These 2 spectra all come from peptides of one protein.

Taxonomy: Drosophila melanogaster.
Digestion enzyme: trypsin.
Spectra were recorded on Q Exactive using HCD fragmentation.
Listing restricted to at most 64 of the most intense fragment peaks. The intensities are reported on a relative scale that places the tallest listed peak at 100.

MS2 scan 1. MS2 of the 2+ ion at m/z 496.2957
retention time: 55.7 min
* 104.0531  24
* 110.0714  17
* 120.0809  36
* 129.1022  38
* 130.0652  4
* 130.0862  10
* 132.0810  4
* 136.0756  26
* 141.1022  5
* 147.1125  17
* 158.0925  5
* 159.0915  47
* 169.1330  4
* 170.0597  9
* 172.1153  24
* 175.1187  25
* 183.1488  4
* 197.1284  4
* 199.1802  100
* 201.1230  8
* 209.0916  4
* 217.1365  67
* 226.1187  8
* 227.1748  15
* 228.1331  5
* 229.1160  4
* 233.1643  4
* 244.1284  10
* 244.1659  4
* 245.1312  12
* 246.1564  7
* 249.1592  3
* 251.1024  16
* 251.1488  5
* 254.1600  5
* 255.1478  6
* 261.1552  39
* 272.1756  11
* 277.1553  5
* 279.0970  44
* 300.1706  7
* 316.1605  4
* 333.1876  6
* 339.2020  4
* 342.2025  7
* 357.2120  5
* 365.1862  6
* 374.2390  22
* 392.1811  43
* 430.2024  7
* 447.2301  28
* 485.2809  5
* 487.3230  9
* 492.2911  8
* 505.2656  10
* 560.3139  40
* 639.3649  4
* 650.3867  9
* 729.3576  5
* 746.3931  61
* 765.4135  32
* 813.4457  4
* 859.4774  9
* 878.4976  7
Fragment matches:
m/z 147.1125: y1
m/z 261.1552: y2
m/z 374.2390: y3
m/z 487.3230: y4
m/z 244.1659: y4^2+
m/z 650.3867: y5
m/z 765.4135: y6
m/z 878.4976: y7
m/z 227.1748: b2
m/z 342.2025: b3
m/z 505.2656: b4
m/z 129.1022: y1-18
m/z 130.0862: y1-17
m/z 244.1284: y2-17
m/z 357.2120: y3-17
m/z 199.1802: a2
m/z 392.1811: internal IDY
m/z 136.0756: immonium Y
Best match: LIDYLLNK
Confidence: near certain

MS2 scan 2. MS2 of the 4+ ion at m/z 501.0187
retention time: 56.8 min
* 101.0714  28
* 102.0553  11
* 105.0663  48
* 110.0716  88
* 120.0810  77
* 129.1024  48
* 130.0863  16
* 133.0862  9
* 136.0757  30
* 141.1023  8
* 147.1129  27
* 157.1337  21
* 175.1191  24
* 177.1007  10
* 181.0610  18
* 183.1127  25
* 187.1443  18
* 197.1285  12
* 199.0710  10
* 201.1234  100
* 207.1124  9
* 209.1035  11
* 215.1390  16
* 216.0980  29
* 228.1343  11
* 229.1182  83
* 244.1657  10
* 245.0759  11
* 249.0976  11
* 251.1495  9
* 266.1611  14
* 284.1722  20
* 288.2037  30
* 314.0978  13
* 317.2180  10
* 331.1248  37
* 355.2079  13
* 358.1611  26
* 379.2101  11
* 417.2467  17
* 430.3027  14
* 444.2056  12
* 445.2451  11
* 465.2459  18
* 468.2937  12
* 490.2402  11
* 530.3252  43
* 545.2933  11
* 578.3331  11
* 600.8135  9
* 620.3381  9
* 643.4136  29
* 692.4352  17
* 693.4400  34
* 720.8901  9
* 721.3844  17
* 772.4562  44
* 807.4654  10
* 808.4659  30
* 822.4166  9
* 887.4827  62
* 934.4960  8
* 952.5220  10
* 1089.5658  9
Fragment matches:
m/z 147.1129: y1
m/z 284.1722: y2
m/z 355.2079: y3
m/z 468.2937: y4
m/z 952.5220: y8
m/z 545.2933: y9^2+
m/z 216.0980: b2
m/z 331.1248: b3
m/z 444.2056: b4
m/z 129.1024: y1-18
m/z 130.0863: y1-17
m/z 266.1611: y2-18
m/z 822.4166: y7-17
m/z 600.8135: y10-17^2+
m/z 720.8901: y12-18^2+
m/z 721.3844: y12-17^2+
m/z 199.0710: b2-17
m/z 314.0978: b3-17
m/z 379.2101: internal LQH
m/z 101.0714: immonium Q
m/z 110.0716: immonium H
Best match: SQDLVQLQHLQQDLAHK
Confidence: near certain

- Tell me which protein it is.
  Aluminum tubes, isoform G (alt, Q960Y8).

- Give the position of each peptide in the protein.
  LIDYLLNK (323-330), SQDLVQLQHLQQDLAHK (438-454).

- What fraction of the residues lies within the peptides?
  The peptides include 25 of the 874 residues of the protein (3%).